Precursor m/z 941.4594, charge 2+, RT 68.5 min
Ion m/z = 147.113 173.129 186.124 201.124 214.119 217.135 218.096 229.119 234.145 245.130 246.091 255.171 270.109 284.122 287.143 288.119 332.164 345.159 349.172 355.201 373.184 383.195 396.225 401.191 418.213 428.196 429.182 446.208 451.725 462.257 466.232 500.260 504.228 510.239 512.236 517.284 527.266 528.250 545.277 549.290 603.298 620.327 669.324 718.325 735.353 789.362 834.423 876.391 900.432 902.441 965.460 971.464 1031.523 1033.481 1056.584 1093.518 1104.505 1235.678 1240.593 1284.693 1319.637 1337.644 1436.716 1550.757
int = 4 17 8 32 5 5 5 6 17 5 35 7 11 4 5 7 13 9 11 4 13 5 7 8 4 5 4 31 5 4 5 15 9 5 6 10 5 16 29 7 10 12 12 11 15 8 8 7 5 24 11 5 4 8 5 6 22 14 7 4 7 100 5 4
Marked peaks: {"147.11": "y1 +K", "234.15": "y2 +S", "349.17": "y3 +D", "462.26": "y4 +L", "549.29": "y5 +S", "620.33": "y6 +A", "735.35": "y7 +D", "834.42": "y8 +V", "965.46": "y9 +M", "1093.52": "y10 +Q", "1240.59": "y11 +F", "1337.64": "y12 +P", "669.32": "y12^2", "1436.72": "y13 +V", "1550.76": "y14 +N", "201.12": "b2 +SL", "332.16": "b3 +M", "446.21": "b4 +N", "545.28": "b5 +V", "603.30": "y6-17", "718.33": "y7-17", "1319.64": "y12-18", "428.20": "b4-18", "429.18": "b4-17", "527.27": "b5-18", "528.25": "b5-17", "900.43": "b8-17", "173.13": "a2", "418.21": "a4", "517.28": "a5", "186.12": "internal NV-28", "214.12": "internal NV", "217.14": "internal LM-28", "218.10": "internal MN-28", "229.12": "internal LD", "245.13": "internal LM", "246.09": "internal MN", "345.16": "internal MNV", "373.18": "internal PFQ", "504.23": "internal PFQM"}
Possible identities: {"SLMNVPFQMVDASLDSK": "99%"}
Modifications: none | Chemical formula: C81H132N20O27S2 | Calculated mass: 1880.9012 Da | Intensity explained: 73% | Bond coverage: 15 of 16 | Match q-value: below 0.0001 | Protein: Phosphoserine aminotransferase (serC, Q7N6D6) | Observed mass: 1880.904 Da

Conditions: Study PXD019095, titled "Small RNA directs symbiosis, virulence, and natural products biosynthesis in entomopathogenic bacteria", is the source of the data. This sample is of Photorhabdus laumondii origin. The protease used was trypsin. The mass spectrometer used for acquisition was Q Exactive.